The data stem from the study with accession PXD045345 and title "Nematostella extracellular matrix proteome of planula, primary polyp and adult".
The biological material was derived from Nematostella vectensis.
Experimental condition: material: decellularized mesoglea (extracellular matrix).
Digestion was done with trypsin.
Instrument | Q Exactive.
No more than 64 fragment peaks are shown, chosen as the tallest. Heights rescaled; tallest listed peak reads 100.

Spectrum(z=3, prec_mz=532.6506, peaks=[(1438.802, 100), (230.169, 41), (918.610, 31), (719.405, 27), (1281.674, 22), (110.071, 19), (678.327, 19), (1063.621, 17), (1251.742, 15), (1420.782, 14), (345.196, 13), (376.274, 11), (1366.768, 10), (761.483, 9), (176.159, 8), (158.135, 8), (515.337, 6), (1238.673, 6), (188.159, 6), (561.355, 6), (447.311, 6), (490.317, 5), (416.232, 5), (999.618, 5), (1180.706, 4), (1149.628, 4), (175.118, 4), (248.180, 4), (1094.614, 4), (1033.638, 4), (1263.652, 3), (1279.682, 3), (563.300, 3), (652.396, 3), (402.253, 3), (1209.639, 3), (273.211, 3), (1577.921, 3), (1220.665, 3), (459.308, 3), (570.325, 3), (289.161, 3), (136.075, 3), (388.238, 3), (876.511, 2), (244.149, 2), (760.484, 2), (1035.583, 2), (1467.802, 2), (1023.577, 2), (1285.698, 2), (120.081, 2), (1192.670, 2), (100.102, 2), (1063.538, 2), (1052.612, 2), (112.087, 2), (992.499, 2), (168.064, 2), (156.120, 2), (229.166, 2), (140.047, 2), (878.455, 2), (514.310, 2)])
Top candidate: (+229.16)-DAFDK(+229.16)NAK(+229.16)
Probability: 99%
Modifications: a TMT 6/10/11-plex tag on the N-terminus, a TMT 6/10/11-plex tag on K5 and a TMT 6/10/11-plex tag on K8
Monoisotopic mass: 1594.9287 Da
Error: +0.8 ppm
Source protein: Laminin subunit beta-1 (NEMVEDRAFT_v1g187372, A7S9X8)
Location: 1632-1639
Species: Nematostella vectensis
Observed mass: 1594.930 Da
Residues the ladder does not order: none
Peak identities: 120.08 imm(F), 230.17 cleaved tag, 345.20 b1, 376.27 y1, 388.24 a2, 416.23 b2, 447.31 y2, 561.36 y3, 563.30 b3, 678.33 b4, 918.61 y4, 1033.64 y5, 1035.58 b5, 1149.63 b6, 1180.71 y6, 1192.67 a7, 1220.67 b7, 1251.74 y7